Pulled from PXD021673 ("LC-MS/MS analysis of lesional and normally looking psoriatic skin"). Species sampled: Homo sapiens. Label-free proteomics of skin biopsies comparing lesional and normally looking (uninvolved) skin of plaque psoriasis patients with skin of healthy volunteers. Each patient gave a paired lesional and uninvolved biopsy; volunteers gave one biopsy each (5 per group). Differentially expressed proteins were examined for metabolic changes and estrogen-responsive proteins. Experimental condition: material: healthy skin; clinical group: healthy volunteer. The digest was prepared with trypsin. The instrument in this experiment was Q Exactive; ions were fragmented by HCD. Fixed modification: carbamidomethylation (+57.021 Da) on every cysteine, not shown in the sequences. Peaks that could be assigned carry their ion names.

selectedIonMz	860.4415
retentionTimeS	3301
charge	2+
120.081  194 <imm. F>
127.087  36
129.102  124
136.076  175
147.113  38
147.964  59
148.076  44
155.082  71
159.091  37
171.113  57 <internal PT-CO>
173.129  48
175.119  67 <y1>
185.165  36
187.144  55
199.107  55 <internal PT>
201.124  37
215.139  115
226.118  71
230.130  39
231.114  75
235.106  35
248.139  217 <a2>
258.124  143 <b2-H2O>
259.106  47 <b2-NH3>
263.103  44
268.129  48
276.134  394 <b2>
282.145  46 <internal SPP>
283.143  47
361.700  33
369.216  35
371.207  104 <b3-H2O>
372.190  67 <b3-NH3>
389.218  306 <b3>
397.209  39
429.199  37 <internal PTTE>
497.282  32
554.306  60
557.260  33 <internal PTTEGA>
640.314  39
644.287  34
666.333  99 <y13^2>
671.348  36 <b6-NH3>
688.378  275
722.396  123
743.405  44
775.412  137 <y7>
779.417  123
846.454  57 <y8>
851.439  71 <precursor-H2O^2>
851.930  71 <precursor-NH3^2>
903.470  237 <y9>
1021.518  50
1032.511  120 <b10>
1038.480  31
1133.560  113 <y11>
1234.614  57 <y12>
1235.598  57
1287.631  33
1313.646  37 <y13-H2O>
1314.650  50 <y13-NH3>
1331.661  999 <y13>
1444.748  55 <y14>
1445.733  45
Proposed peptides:
  QFIPTTEGASPPFTAR, probability 99%
PTMs: none; Chemical formula: C78H118N20O24; Matched intensity: 63%; Protein match: Tenascin-X (TNXB, P22105); Organism: Homo sapiens; Neutral mass: 1718.868 Da; Specificity: one end was not made by the enzyme; Order taken from the database: Q1-F2, T6-E7, P11-A15